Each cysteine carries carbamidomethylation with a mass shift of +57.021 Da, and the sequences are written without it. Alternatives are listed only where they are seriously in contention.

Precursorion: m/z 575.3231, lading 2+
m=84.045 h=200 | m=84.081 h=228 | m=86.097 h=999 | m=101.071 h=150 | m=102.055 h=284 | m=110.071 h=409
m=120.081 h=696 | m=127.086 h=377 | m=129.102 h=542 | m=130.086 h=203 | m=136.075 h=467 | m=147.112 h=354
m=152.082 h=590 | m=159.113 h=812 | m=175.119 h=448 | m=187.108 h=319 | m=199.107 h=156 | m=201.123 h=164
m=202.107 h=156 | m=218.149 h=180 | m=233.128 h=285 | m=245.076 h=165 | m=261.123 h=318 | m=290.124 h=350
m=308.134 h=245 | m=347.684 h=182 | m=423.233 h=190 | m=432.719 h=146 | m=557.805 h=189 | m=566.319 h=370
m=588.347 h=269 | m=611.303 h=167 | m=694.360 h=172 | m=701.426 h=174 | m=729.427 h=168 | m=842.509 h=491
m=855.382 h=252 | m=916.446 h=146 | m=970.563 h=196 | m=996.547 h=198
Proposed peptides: {"[+42.0106]-HQLQLLAER": "favoured, 80%"}
Measured neutral mass: 1148.632 Da
Annotation: 84.045 = immonium E-H2O; 86.097 = immonium L/I; 101.071 = immonium Q; 102.055 = immonium E; 110.071 = immonium H; 152.082 = a1; 175.119 = y1; 290.124 = b2-H2O; 308.134 = b2; 566.319 = prec-H2O(2+); 729.427 = y6; 842.509 = y7; 970.563 = y8

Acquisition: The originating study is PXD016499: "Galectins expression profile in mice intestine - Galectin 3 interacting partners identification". Sampled organism(s): Mus musculus. Recorded for this sample: strain: C57BL/6; material: jejunum enterocytes. The peptides come from proteins digested with trypsin. Fragmentation type: HCD.